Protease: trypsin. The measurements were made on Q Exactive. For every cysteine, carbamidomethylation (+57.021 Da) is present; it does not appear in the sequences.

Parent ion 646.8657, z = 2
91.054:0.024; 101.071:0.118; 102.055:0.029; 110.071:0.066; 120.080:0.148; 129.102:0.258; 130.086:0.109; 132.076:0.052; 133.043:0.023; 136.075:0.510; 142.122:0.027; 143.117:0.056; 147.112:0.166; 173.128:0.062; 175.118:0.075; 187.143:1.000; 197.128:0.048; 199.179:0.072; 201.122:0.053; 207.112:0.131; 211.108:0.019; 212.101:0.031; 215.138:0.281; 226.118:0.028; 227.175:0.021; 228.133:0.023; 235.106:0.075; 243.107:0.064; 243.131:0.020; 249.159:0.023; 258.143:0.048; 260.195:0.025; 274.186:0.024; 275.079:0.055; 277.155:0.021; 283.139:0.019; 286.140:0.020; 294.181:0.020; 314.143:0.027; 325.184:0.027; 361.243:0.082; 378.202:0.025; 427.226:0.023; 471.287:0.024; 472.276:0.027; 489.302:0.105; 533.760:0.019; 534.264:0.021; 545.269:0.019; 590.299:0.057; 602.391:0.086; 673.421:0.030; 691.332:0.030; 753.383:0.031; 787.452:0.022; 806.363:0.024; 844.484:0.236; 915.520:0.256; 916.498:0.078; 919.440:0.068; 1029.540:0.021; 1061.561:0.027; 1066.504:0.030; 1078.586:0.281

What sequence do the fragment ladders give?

The precursor, m/z 646.8657 with charge state 2+, has neutral mass 1291.717 Da.

y ladder from the C-terminus, baseline water + proton = 19.018:
y1 147.112: +128.094 = K
y2 260.195: +113.083 = L/I
y3 361.243: +101.048 = T
y4 489.302: +128.059 = Q
y5 602.391: +113.089 = L/I
y6 673.421: +71.030 = A
y8 844.484: +171.063 = maybe G + N; order not shown
y9 915.520: +71.036 = A
y10 1078.586: +163.066 = Y
Subtract the last y ion from the whole peptide (MH+): 214.14 = maybe L/I + T; order not shown

b series, N-terminal residue first, counted from a proton (1.007):
b2 215.138: +214.131 = maybe L/I + T; order not shown
b3 378.202: +163.064 = Y
b 691.332: +313.130 = an unassigned stretch

Sequence with mass gaps: [gap 214.131]YA[gap 171.063]ALQTLK. L is written for L/I.

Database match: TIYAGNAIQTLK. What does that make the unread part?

The gap of 214.131 is TI, calculated 214.132.
The gap of 171.063 is GN, calculated 171.064.
The whole peptide comes to 1291.714 Da, against 1291.717 measured.

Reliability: firm, 99%
Marked peaks:
- imm. Q, 101.071
- y1-H2O, 129.102
- y1-NH3, 130.086
- imm. Y, 136.075
- y1, 147.112
- a2, 187.143
- b2-H2O, 197.128
- internal YA-CO, 207.112
- b2, 215.138
- internal YA, 235.106
- internal AGN, 243.107
- internal IY-CO, 249.159
- y2, 260.195
- internal IY, 277.155
- internal AGNA, 314.143
- y3, 361.243
- b3, 378.202
- internal NAIQ, 427.226
- y4-H2O, 471.287
- y4-NH3, 472.276
- y4, 489.302
- y5, 602.391
- y6, 673.421
- b7, 691.332
- y8, 844.484
- y9, 915.520
- y10-NH3, 1061.561
- y10, 1078.586